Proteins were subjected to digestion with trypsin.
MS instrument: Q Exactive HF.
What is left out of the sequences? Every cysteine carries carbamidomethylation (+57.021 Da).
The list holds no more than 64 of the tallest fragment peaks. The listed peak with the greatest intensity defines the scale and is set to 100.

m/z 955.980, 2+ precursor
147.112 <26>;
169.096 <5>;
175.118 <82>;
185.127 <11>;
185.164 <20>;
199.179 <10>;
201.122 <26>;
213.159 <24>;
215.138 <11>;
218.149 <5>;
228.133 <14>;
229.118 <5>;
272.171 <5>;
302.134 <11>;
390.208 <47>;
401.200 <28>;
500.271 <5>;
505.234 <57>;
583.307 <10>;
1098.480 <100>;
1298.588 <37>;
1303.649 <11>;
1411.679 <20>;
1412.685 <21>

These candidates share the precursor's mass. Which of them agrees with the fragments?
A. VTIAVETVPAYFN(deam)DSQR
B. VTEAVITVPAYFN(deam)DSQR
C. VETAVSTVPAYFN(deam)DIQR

Option: B; peptide: VTEAVITVPAYFN(deam)DSQR. Number of matched b and y ions: 6 for A, 9 for B and 5 for C.

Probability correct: 0.98
Peak assignments:
mz,ion
1098.480,y9
175.118,y1
505.234,y4
390.208,y3
1298.588,y11
401.200,b4
201.122,b2
213.159,internal VI
1412.685,y12 13C
185.164,internal VI-CO
1411.679,y12
215.138,internal IT
302.134,internal TEA
169.096,internal PA
500.271,b5